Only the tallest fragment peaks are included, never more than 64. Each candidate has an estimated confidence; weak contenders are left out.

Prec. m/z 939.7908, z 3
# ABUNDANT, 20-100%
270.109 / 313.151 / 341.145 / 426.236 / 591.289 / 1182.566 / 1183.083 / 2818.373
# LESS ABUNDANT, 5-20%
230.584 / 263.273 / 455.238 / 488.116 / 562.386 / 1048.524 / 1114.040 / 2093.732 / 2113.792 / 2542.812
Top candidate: DGPAIHMAHLEGDSDRREIEEQLAK (prob. 60%)
Ion assignments: b3 270.109; a4 313.151; b4 341.145; b6 591.289; y18²⁺ 1048.524; y19²⁺ 1114.040; y20²⁺ 1182.566

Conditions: organism=Nitrososphaera viennensis EN76. Conditions of this sample: strain: EN76; material: cells; treatment: copper limitation (TETA chelator); time: 13 days; extract: TRIzol protein extract. Digested with trypsin. Instrument = Q Exactive Plus. Where isotope peaks gave a fragment's charge, it was converted to its singly charged m/z.